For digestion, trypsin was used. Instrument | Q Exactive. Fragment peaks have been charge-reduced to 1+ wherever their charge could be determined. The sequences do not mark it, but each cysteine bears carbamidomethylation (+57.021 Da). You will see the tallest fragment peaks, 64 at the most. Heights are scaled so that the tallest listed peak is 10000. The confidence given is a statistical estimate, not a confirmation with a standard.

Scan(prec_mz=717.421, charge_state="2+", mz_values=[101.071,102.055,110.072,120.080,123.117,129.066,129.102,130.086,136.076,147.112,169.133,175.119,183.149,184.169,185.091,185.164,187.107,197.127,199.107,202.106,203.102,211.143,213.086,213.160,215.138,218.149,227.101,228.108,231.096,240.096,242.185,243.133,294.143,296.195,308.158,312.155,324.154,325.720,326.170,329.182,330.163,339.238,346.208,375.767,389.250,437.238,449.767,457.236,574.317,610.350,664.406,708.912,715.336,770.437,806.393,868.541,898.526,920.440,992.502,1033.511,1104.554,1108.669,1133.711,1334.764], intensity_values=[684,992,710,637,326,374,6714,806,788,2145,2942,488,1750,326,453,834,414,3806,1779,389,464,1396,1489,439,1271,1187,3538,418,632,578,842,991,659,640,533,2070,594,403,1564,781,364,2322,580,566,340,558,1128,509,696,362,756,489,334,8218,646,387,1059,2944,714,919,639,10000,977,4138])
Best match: VPEPLKPVVEQAK (confidence 99%)
Modifications: none | Calculated monoisotopic mass: 1432.8290 Da | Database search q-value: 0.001
Peaks accounted for: 147.112 = y_1, 218.149 = y_2, 346.208 = y_3, 574.317 = y_5, 770.437 = y_7, 898.526 = y_8, 449.767 = y_8(2+), 1108.669 = y_10, 1334.764 = y_12, 197.127 = b_2, 326.170 = b_3, 664.406 = b_6, 129.102 = y_1-H2O, 130.086 = y_1-NH3, 329.182 = y_3-NH3, 457.236 = y_4-H2O, 610.350 = y_11-H2O(2+), 308.158 = b_3-H2O, 169.133 = a_2, 708.912 = precursor-NH3(2+), 183.149 = int. PL-CO, 199.107 = int. PE-CO, 211.143 = int. PL, 227.101 = int. PE, 242.185 = int. LK, 296.195 = int. PVV, 324.154 = int. PEP, 339.238 = int. PLK, 437.238 = int. PEPL, 101.071 = Imm-Q, 102.055 = Imm-E